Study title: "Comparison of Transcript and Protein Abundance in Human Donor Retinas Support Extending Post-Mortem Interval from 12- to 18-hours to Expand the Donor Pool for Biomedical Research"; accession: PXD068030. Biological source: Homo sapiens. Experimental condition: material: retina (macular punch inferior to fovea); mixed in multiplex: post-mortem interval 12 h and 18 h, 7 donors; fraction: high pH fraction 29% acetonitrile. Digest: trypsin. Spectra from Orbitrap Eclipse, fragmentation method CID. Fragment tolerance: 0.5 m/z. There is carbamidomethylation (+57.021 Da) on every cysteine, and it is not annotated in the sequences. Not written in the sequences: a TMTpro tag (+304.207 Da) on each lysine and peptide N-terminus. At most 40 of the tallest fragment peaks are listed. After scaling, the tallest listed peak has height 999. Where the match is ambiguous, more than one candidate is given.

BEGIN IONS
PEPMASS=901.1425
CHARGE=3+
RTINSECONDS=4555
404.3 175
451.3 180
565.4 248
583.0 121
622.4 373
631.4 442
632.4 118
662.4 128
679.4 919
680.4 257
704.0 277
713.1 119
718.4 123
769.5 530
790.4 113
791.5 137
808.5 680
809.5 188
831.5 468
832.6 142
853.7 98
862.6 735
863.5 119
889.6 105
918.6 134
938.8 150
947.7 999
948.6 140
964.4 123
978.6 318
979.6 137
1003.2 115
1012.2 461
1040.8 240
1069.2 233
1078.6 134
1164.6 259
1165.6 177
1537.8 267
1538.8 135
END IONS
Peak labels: 947.7 b16++ | 679.4 y4 | 862.6 b14++ | 808.5 y5 | 769.5 b13++ | 831.5 b6 | 1012.2 b17++ | 631.4 b4 | 622.4 y3 | 978.6 y7 | 704.0 b12-H2O++ | 1537.8 b13 | 1164.6 y8 | 680.4 y4 iso1 | 565.4 y2 | 1040.8 b18++ | 1069.2 b19++ | 809.5 y5 iso1 | 451.3 y1 | 404.3 b1 | 938.8 b16-H2O++ | 832.6 b6 iso1 | 791.5 y5-NH3 | 979.6 y7 iso1 | 1538.8 b13 iso1 | 1078.6 b8 | 918.6 b7 | 662.4 y4-NH3 | 718.4 b5 | 583.0 y8++ | 713.1 b12++ | 632.4 b4 iso1 | 1003.2 b17-H2O++ | 790.4 y5-H2O | 853.7 b14-H2O++
Top candidate: VGAVSLSCSDSGLWAVEGGNK (high, 99%)
Elemental formula: C104[13C]14H191N27[15N]4O38S
Explained intensity: 94%
Observed mass: 2700.406 Da